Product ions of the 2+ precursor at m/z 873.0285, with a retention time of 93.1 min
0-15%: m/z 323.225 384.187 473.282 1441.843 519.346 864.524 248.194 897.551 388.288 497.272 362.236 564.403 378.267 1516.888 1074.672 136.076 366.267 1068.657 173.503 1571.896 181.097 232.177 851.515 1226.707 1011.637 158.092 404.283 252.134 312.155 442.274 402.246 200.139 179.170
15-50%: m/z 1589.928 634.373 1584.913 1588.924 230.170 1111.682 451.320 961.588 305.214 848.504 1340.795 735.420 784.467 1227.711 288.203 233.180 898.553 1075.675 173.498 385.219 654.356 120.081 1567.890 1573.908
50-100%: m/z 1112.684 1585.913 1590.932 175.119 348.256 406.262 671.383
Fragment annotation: 175.119 [y1] | 288.203 [y2] | 402.246 [y3] | 473.282 [y4] | 671.383 [y6] | 784.467 [y7] | 897.551 [y8] | 1111.682 [y10] | 1226.707 [y11] | 406.262 [b1] | 519.346 [b2] | 634.373 [b3] | 735.420 [b4] | 848.504 [b5] | 961.588 [b6] | 1074.672 [b7] | 158.092 [y1-NH3] | 385.219 [y3-NH3] | 654.356 [y6-NH3] | 378.267 [a1] | 384.187 [internal-PTAN] | 497.272 [internal-PTANI] | 305.214 [tag ion]
Proposed peptide: (tmtpro)-TLDTLLLPTANIR - 0.99
Modified residues: a TMTpro tag on the N-terminus
Formula: C72[13C]7H138N18[15N]2O23
Monoisotopic mass: 1744.0419 Da
Error: +0.3 ppm
Intensity explained: 38%
Cleavages seen: 11 of 12
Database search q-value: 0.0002

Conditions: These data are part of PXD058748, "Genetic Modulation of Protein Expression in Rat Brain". Derived from Rattus norvegicus. Sample conditions: material: whole brain. Digestion enzyme: trypsin. Spectra were recorded on Orbitrap Fusion using HCD fragmentation.